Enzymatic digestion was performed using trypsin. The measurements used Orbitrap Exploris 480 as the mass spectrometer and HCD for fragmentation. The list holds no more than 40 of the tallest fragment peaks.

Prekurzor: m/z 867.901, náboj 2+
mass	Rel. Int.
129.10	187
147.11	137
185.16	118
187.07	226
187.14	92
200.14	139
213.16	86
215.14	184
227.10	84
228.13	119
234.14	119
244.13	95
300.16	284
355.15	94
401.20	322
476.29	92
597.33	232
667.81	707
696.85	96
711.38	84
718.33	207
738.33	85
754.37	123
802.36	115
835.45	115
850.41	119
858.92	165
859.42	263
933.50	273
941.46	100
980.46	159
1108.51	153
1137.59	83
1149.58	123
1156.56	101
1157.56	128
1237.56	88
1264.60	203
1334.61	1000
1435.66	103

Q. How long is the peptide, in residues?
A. A total of 15 residues.

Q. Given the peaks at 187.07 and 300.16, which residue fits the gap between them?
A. The separation is 113.09, consistent with leucine or isoleucine (L/I) at residue mass 113.08.

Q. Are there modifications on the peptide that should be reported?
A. Yes, list carbamidomethylation on C10.

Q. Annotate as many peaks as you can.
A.
129.10: y1-H2O
147.11: y1
187.07: b2
187.14: LT-CO internal
200.14: IN-CO internal
215.14: LT internal
227.10: PE internal
228.13: IN internal
234.14: y2
300.16: b3
401.20: b4
667.81: y11++
718.33: y12++
738.33: b7-NH3
980.46: y8
1108.51: y9
1237.56: y10
1334.61: y11
1435.66: y12

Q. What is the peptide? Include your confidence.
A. GELTPEQINC[+57.0215]DLMSK
Match confidence: 0.90

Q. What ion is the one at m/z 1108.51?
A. m/z 1108.51 corresponds to y9, i.e. the last 9 residues (QINCDLMSK), charge 1+.

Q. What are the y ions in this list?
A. y1, y2, y8, y9, y10, y11 and y12.

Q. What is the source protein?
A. Isoprenyl transferase (DWZ95_12845, A0A415N7P0, Bacteroides intestinalis), residues 158 to 172; the same sequence is also encoded elsewhere (other genes: 2).